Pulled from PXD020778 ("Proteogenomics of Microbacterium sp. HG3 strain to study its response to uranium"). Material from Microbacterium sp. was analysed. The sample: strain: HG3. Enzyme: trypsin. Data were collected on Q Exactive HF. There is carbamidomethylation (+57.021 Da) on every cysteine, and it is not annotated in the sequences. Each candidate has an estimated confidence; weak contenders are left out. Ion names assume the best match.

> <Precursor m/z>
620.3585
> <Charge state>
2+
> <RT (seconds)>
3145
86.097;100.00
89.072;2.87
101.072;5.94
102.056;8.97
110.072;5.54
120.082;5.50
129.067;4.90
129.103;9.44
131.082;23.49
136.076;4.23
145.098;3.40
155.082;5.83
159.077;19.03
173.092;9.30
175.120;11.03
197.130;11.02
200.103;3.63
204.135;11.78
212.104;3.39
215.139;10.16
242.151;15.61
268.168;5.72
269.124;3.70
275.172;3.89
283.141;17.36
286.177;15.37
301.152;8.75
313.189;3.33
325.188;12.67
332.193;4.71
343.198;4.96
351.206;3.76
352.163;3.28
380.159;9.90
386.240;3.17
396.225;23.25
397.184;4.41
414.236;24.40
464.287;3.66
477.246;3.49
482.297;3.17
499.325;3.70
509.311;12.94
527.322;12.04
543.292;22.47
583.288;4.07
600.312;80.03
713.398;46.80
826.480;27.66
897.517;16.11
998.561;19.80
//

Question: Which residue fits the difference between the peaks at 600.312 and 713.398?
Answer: Spacing 113.086 -> leucine or isoleucine (L/I), residue mass 113.084.

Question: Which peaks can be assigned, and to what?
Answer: y2 +GK at 204.135, y3 +A at 275.172, y4 +G at 332.193, y6 +PN at 543.292, y7 +G at 600.312, y8 +I at 713.398, y9 +L at 826.480, y10 +A at 897.517, y11 +T at 998.561, b2 +GA at 129.067, b3 +I at 242.151, b4 +T at 343.198, b5 +A at 414.236, b6 +L at 527.322, y1-18 at 129.103, y7-17 at 583.288, b4-18 at 325.188, b5-18 at 396.225, b6-18 at 509.311, a2 at 101.072, a5 at 386.240, a6 at 499.325, internal TA-28 at 145.098, internal GP at 155.082, internal TA at 173.092, internal IT-18 at 197.130, internal PN at 212.104, internal IT at 215.139, internal IGP at 268.168, internal GPN at 269.124, internal AIT at 286.177, internal PNGAG at 397.184, L/I immonium at 86.097

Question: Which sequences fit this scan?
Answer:
1. GAITALIGPNGAGK [99%]

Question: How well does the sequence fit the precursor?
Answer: The calculated m/z equals 620.3564; accordingly, the error equals +3.4 ppm.